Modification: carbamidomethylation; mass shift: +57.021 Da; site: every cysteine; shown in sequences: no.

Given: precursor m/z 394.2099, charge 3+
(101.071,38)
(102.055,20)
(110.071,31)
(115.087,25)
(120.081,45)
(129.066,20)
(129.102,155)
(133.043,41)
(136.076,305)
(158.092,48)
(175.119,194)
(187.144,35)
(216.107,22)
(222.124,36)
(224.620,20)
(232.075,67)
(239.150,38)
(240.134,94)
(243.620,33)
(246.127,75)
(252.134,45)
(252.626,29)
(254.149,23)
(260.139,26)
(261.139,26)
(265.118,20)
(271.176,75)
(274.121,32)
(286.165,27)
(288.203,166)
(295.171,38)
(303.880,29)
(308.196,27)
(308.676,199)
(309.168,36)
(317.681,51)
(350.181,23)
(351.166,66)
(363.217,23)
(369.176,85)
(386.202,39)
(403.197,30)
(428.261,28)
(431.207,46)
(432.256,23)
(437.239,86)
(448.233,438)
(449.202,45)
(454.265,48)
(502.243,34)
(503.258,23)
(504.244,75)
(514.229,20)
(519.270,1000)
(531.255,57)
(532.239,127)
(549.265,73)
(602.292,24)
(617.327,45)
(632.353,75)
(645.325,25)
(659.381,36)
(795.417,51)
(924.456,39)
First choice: QKEYIACLR [99%]
Formula: C51H85N15O15S
Calculated monoisotopic mass: 1179.6070 Da
Error: +0.7 ppm
Intensity explained: 70%
From protein: Leucine-rich repeat flightless-interacting protein 2 (LRRFIP2, Q9Y608)
Protein's organism: Homo sapiens
Stretches of unproven order: Q1-K2
Assignments: 101.07: a1, 102.06: imm(E), 120.08: b2-18^2+, 133.04: imm(C(cam)), 136.08: imm(Y), 158.09: y1-17, 175.12: y1, 216.11: y3-17^2+, 224.62: y3^2+, 232.08: int(AC), 239.15: b2-18, 240.13: b2-17, 246.13: int(CL-28), 260.14: y4^2+, 271.18: y2-17, 274.12: int(CL), 288.20: y2, 369.18: b3-17, 386.20: b3, 431.21: y3-17, 448.23: y3, 502.24: y4-17, 519.27: y4, 531.26: b4-18, 532.24: b4-17, 549.27: b4, 632.35: y5, 645.33: b5-17, 795.42: y6, 924.46: y7

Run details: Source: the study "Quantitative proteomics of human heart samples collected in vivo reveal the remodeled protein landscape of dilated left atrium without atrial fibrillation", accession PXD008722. The sample was sourced from Homo sapiens. Tissue homogenized, TCA precipitated, reduced/alkylated, Lys-C/trypsin in-solution digest, C18 SepPak desalting, high-pH reversed-phase prefractionation into 12 fractions; nano-LC C18 1 h gradient, Q Exactive HF, positive ESI, data-dependent Top12 HCD. The sample: material: right atrium biopsy; clinical group: mitral valve regurgitation; fraction: 8. Digestion was done with trypsin. Fragmentation = HCD.